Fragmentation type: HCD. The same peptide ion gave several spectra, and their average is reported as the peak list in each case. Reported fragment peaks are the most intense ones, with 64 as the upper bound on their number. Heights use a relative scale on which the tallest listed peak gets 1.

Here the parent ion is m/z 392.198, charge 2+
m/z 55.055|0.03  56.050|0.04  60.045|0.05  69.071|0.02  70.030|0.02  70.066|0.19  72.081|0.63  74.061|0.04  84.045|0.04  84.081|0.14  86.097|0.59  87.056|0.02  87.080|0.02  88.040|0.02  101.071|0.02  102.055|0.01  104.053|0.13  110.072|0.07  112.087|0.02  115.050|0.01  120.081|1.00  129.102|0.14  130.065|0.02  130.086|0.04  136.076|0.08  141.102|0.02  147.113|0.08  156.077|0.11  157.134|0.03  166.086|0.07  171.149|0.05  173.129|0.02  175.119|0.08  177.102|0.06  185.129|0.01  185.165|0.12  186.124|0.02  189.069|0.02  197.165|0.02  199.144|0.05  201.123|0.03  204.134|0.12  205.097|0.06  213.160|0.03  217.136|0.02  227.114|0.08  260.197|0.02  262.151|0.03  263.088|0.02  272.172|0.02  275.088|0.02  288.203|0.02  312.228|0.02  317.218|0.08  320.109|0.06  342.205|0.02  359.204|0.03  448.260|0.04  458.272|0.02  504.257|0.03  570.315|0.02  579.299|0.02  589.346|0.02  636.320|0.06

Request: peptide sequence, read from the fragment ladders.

The precursor, m/z 392.198 with charge state 2+, has neutral mass 782.381 Da.

We read the y series from the C-terminus, starting from water plus a proton (19.018):
y1 147.113: +128.095 = K
y2 204.134: +57.021 = G
y3 317.218: +113.084 = L/I
y4 448.260: +131.042 = M
y5 579.299: +131.039 = M
y6 636.320: +57.021 = G
Spacing between the final y ion and MH+: 147.07 = F

The matched peptide reads FGMMLGK and has a calculated mass of 782.382 Da. The steps do not tell L from I, so the letters chosen there are not shown by the ladders.

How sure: 99%
Peaks accounted for: 84.081 [immonium K-NH3] | 86.097 [immonium L/I] | 104.053 [immonium M] | 120.081 [immonium F] | 129.102 [y1-H2O] | 130.086 [y1-NH3] | 147.113 [y1] | 177.102 [a2] | 186.124 [y2-H2O] | 189.069 [int GM] | 204.134 [y2] | 205.097 [b2] | 263.088 [int MM] | 317.218 [y3] | 320.109 [int GMM] | 448.260 [y4] | 579.299 [y5] | 636.320 [y6]